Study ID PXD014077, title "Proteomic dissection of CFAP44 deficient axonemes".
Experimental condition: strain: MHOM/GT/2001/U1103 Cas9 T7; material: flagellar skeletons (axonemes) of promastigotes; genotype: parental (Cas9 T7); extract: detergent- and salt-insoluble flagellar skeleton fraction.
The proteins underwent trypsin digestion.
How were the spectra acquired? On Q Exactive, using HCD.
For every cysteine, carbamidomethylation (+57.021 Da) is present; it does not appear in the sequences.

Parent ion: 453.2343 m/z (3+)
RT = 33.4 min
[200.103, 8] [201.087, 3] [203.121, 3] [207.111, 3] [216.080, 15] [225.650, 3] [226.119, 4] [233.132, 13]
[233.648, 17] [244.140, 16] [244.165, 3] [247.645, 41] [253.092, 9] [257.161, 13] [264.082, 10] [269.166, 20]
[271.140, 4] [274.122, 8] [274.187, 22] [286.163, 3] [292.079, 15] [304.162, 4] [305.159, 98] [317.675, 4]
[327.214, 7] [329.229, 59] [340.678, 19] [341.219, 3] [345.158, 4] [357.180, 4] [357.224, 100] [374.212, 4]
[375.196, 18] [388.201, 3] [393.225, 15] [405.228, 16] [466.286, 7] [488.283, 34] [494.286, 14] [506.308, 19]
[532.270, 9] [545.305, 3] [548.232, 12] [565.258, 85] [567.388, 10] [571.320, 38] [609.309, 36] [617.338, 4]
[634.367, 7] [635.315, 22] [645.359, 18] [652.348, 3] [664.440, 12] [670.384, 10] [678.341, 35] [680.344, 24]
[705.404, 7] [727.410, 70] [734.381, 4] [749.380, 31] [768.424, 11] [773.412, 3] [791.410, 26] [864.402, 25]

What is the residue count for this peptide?
The peptide has 11 residues.

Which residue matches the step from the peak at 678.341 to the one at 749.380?
That is a gap of 71.039, so it matches alanine (A) (residue mass 71.037).

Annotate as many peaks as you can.
244.140 -> b2+, 247.645 -> b4++, 253.092 -> int HD, 257.161 -> y2-NH3+, 264.082 -> int CM-CO, 274.122 -> int IC, 274.187 -> y2+, 292.079 -> int CM, 305.159 -> b5++, 329.229 -> a3+, 340.678 -> b6++, 345.158 -> int AIC, 357.224 -> b3+, 375.196 -> y6++, 388.201 -> y3-NH3+, 405.228 -> y3+, 466.286 -> a4+, 494.286 -> b4+, 548.232 -> y4-NH3+, 565.258 -> y4+, 609.309 -> b5+, 652.348 -> a6+, 678.341 -> y5+, 680.344 -> b6+, 749.380 -> y6+, 864.402 -> y7+

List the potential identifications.
* RSLHDAICMVR - secure, 99%

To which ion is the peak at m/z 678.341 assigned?
Peak m/z 678.341 -> y5+: the last 5 residues (ICMVR), charge 1+.

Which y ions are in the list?
y2, y3, y4, y5, y6 and y7.

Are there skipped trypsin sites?
1 left uncut: after R1.

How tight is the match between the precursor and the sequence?
Calculation gives m/z 453.2324, hence an error of +4.1 ppm.